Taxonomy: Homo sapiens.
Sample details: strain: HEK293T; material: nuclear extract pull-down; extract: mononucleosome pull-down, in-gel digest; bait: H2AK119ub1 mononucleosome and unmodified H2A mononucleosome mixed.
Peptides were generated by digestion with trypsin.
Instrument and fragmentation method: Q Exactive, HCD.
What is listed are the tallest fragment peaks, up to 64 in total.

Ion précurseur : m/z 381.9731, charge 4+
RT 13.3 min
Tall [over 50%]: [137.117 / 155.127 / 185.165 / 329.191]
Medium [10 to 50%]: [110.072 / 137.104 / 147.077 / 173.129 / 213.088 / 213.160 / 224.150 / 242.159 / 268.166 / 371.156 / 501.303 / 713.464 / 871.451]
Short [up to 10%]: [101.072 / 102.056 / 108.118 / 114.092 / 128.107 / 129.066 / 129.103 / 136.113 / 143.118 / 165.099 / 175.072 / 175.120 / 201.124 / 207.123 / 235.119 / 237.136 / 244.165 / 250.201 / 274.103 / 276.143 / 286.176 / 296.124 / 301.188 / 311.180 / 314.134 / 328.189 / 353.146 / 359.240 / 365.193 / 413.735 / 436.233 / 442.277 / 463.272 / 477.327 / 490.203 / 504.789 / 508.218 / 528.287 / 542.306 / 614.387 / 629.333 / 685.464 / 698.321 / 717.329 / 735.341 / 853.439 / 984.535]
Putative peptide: VLK[Label:13C(6)15N(2)]QVHPDTGISSK[Label:13C(6)15N(2)]
Confidence: confident, 99%
PTMs: a heavy SILAC label on K3 and a heavy SILAC label on K14; Calculated mass: 1523.8642 Da; Intensity explained: 69%; Cleavages seen: 7 of 13; Observed mass: 1523.863 Da
Peak identities: 101.07 (imm(Q)); 110.07 (imm(H)); 137.12 (y1-H2O); 147.08 (int(SS-CO)); 155.13 (y1); 165.10 (y3^2+); 173.13 (int(IS-CO)); 175.07 (int(SS)); 185.17 (a2); 201.12 (int(IS)); 207.12 (int(HP-CO)); 213.09 (int(PD)); 213.16 (b2); 224.15 (y2-H2O); 235.12 (int(HP)); 237.14 (int(VH)); 242.16 (y2); 250.20 (int(LK[Label:13C(6)15N(2)])); 274.10 (int(DTG)); 296.12 (int(PDT-H2O)); 311.18 (y3-H2O); 314.13 (int(PDT)); 329.19 (y3); 365.19 (int(QVH)); 371.16 (int(PDTG)); 442.28 (y4); 463.27 (b8^2+); 477.33 (b4); 501.30 (int(K[Label:13C(6)15N(2)]QVH)); 504.79 (b9-H2O^2+); 542.31 (b10^2+)